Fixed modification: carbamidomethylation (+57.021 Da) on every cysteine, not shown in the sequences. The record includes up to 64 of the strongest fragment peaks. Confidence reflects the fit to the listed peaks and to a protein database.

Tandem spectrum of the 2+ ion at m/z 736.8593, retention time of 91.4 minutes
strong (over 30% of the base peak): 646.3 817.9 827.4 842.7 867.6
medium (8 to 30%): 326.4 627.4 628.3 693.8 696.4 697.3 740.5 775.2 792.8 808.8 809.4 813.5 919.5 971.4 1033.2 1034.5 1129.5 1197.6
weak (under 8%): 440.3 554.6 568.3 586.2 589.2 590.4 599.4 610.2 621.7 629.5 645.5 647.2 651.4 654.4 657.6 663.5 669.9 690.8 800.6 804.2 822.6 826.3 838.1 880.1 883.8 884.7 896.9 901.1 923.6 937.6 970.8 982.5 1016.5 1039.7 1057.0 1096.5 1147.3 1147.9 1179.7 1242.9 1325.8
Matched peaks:
646.3  y6
827.4  b8
809.4  b8-H2O
740.5  b7
628.3  y6-H2O
1034.5  y10
919.5  y9
1197.6  b12
326.4  b3
1129.5  y11-H2O
554.6  b5
1179.7  b12-H2O
647.2  y6 13C
651.4  b6-H2O
1325.8  b13
1039.7  b10
1016.5  y10-H2O
1096.5  b11
Peptide call: IVIIDDASPDGTQE
Conf.: 0.99
PTMs: none | Precursor mass error: -0.1 ppm | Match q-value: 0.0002 | Protein match: Dolichol-phosphate mannosyltransferase (dpm1, O14466) | Residues: 37-50 | Taxon: Schizosaccharomyces pombe | Stretches of unproven order: I1-I3, D6-A7, P9-D10

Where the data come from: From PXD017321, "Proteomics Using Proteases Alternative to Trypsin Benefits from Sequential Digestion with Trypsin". The sample is from Schizosaccharomyces pombe OY26. Acquired on LTQ Orbitrap Elite with CID. Fragments were measured at unit resolution, so match them within 0.5 m/z.